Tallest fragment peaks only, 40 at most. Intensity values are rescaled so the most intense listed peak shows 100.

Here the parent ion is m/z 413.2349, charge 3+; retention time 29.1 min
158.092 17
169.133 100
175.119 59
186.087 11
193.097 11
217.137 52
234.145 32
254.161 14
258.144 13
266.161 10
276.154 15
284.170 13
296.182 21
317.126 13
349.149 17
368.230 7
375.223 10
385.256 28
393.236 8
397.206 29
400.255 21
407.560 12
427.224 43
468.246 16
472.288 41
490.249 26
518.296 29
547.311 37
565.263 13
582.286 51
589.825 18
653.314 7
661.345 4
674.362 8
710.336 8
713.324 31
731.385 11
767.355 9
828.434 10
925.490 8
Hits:
* RRPPGW[Oxidation]SPLR (prob. 0.90)
Mods: oxidation on W6
Mass error: -0.9 ppm
Bond coverage: 7 of 9
Neutral mass: 1236.683 Da
What each peak is:
  175.119 y(1)
  385.256 y(3)
  472.288 y(4)
  674.362 y(5)
  731.385 y(6)
  828.434 y(7)
  925.490 y(8)
  254.161 b(4)++
  427.224 b(7)++
  158.092 y(1)-NH3
  368.230 y(3)-NH3
  296.182 b(2)-NH3
  393.236 b(3)-NH3
  547.311 b(5)-NH3
  407.560 p-NH3+++

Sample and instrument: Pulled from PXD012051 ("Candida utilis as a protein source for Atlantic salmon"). Sample: Salmo salar. Cleaved with trypsin. Data were collected on Q Exactive.